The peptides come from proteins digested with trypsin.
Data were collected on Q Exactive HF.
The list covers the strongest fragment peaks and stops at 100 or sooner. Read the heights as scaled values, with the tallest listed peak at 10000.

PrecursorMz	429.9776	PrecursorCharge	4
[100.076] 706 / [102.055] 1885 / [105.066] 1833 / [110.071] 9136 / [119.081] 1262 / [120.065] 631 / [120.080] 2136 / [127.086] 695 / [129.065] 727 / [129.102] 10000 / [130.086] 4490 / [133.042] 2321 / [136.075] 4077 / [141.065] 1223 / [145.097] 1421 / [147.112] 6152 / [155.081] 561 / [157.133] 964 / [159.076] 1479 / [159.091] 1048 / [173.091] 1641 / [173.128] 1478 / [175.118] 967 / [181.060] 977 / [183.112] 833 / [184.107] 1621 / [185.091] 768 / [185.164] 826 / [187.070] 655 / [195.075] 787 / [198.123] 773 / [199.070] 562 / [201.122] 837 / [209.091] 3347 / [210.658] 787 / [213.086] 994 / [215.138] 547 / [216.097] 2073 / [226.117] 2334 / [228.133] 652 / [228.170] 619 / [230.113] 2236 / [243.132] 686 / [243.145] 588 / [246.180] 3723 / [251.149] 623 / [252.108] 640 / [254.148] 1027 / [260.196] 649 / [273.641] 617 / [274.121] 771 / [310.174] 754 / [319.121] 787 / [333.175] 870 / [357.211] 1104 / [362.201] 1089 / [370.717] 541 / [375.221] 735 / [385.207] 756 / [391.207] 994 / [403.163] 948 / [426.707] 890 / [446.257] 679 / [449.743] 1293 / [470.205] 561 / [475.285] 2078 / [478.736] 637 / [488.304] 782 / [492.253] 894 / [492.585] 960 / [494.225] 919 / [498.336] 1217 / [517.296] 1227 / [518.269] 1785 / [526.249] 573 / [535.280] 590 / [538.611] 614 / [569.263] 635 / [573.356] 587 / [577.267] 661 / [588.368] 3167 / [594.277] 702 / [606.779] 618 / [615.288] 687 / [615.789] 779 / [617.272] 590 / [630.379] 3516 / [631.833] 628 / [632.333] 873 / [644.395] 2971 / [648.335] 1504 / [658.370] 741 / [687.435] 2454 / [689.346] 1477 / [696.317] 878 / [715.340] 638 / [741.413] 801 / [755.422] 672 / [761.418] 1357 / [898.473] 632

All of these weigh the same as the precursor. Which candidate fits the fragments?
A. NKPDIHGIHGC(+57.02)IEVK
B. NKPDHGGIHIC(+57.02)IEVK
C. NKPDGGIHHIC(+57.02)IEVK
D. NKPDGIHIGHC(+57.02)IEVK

Select C (NKPDGGIHHIC(+57.02)IEVK). b and y ions that find a matching peak: 11 for A, 15 for B, 17 for C and 11 for D.

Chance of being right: 99%
Annotation: y1 147.112, y2 246.180, y3 375.221, y4 488.304, y5 648.335, y6 761.418, y7 898.473, y7^2 449.743, y8^2 518.269, y11^2 631.833, y12^2 689.346, y13^3 492.253, b2 243.145, b6 569.263, b9^2 478.736, b10^2 535.280, b11^2 615.288, y1-H2O 129.102, y1-NH3 130.086, y2-H2O 228.170, y3-H2O 357.211, b2-NH3 226.117, b11-NH3^2 606.779, GGI internal 228.133, C(+57.02)IE internal 403.163, PDGGIH internal 577.267, imm(E) 102.055, imm(H) 110.071, imm(C(cam)) 133.042, y13^3+i 492.585, b11^2+i 615.789, y11^2+i 632.333